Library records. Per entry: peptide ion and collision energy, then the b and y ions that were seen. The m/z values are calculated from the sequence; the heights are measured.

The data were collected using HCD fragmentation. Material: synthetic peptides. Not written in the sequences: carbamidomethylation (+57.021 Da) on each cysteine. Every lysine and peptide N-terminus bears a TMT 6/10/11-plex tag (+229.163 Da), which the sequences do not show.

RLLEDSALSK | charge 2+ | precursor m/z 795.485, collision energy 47
376.276 0.69 <y1+>
386.271 0.96 <b1+>
428.758 0.14 <b5++>
463.308 0.52 <y2+>
499.355 0.14 <b2+>
576.392 0.21 <y3+>
612.439 0.14 <b3+>
647.429 0.11 <y4+>
734.461 0.25 <y5+>
741.482 0.47 <b4+>
849.488 0.04 <y6+>
856.509 1.00 <b5+>
943.541 0.10 <b6+>
978.531 0.05 <y7+>
1014.578 0.06 <b7+>

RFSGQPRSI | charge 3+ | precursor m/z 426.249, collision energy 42
132.102 0.19 <y1+>
193.639 0.37 <b1++>
219.134 0.15 <y2+>
236.648 0.05 <y4++>
267.173 0.16 <b2++>
310.690 0.06 <b3++>
339.200 0.40 <b4++>
375.235 0.13 <y3+>
386.271 0.09 <b1+>
403.230 1.00 <b5++>
451.756 0.33 <b6++>
472.288 0.93 <y4+>
600.346 0.07 <y5+>
657.368 0.17 <y6+>
677.393 0.24 <b4+>
744.400 0.14 <y7+>
805.452 0.13 <b5+>
891.468 0.10 <y8+>
902.505 0.01 <b6+>

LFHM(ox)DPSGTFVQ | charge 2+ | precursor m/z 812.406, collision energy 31
147.076 0.35 <y1+>
246.145 0.16 <y2+>
343.254 0.13 <b1+>
490.323 0.19 <b2+>
493.752 0.10 <b6++>
494.261 0.03 <y4+>
537.268 0.19 <b7++>
565.779 0.35 <b8++>
616.303 0.90 <b9++>
627.382 0.42 <b3+>
689.837 0.68 <b10++>
735.367 0.10 <y7+>
774.417 0.19 <b4+>
889.444 1.00 <b5+>
1073.529 0.06 <b7+>
1130.550 0.06 <b8+>
1231.598 0.10 <b9+>
1378.666 0.10 <b10+>

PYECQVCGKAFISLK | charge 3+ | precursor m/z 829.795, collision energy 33
327.223 0.02 <b1+>
376.276 1.00 <y1+>
489.360 0.26 <y2+>
490.286 0.23 <b2+>
576.392 0.83 <y3+>
619.329 0.42 <b3+>
632.923 0.09 <y7++>
661.434 0.28 <y8++>
689.476 0.35 <y4+>
741.449 0.40 <y9++>
779.360 0.16 <b4+>
790.902 0.64 <b9++>
826.420 0.62 <b10++>
836.544 0.37 <y5+>
855.013 0.10 <y11++>
899.955 0.51 <b11++>
907.418 0.20 <b5+>
907.581 0.26 <y6+>
935.028 0.34 <y12++>
956.497 0.30 <b12++>
999.549 0.18 <y13++>
1000.013 0.29 <b13++>
1006.487 0.19 <b6+>
1056.555 0.09 <b14++>
1081.081 0.09 <y14++>
1321.861 0.04 <y8+>
1481.891 0.06 <y9+>

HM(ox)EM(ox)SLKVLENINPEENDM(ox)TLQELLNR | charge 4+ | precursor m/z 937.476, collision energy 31
175.119 0.10 <y1+>
289.162 0.28 <y2+>
367.229 0.04 <b1+>
395.675 0.03 <b4++>
402.246 0.27 <y3+>
439.191 0.02 <b5++>
449.910 0.05 <b7+++>
482.933 0.13 <b8+++>
514.265 0.01 <b2+>
515.330 0.20 <y4+>
520.628 0.06 <b9+++>
563.642 0.08 <b10+++>
567.303 0.01 <y9++>
601.656 0.21 <b11+++>
639.351 0.11 <b12+++>
643.307 0.01 <b3+>
644.373 0.27 <y5+>
674.362 0.11 <b7++>
677.365 0.10 <b13+++>
709.716 0.02 <b14+++>
723.896 0.15 <b8++>
772.431 0.41 <y6+>
780.438 0.15 <b9++>
795.745 0.01 <b16+++>
844.959 0.15 <b10++>
859.407 0.19 <y14++>
872.101 0.05 <b18+++>
885.515 0.23 <y7+>
901.981 0.31 <b11++>
921.113 0.02 <b19+++>
954.796 0.02 <b20+++>
958.523 0.36 <b12++>
986.563 0.23 <y8+>
1015.544 1.00 <b13++>
1035.532 0.02 <y24+++>
1078.546 0.04 <y25+++>
1128.592 0.10 <b15++>
1133.598 0.10 <y9+>
1193.113 0.09 <b16++>
1248.625 0.08 <y10+>
1250.135 0.04 <b17++>
1307.648 0.04 <b18++>
1362.668 0.12 <y11+>
1381.166 0.01 <b19++>
1491.711 0.08 <y12+>
1620.753 0.01 <y13+>
1717.806 0.05 <y14+>